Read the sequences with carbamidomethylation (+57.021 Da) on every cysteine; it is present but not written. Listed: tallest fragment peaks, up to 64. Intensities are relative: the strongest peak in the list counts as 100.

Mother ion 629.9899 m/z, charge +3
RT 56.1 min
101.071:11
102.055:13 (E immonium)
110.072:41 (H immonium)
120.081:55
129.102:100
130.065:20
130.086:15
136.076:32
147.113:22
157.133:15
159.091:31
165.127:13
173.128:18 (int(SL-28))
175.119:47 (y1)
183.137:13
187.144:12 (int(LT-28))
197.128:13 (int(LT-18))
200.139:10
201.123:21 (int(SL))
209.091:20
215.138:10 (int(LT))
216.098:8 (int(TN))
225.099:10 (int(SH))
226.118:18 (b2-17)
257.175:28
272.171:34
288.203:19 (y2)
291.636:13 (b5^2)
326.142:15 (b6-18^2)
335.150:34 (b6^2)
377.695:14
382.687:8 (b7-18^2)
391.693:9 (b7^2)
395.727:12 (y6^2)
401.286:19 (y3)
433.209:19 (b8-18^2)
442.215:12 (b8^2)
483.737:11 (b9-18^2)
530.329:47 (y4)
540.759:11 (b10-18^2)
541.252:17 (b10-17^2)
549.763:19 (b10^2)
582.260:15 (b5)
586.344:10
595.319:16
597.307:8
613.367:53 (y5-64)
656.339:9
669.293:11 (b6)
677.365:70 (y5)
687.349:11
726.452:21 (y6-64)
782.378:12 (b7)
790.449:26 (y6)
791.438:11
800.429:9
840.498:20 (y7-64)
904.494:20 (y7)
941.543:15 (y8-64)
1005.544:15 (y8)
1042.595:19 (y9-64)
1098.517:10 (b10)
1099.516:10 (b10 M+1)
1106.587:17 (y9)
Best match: NKDSHSLTTNIM(+15.99)EILR
ID confidence: secure
PTMs: oxidation on M12; Formula: C78H134N24O28S; Monoisotopic mass: 1886.9520 Da; Error: -2.2 ppm; Explained intensity: 62%; Backbone bonds with an ion: 11 of 15; Source protein: Fibrinogen alpha chain (FGA, P02671); Residues: 99-114; Species: Homo sapiens; Measured neutral mass: 1886.948 Da

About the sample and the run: The specimen is from Homo sapiens. Sample details: material: ejaculated spermatozoa. Fragmentation type: HCD.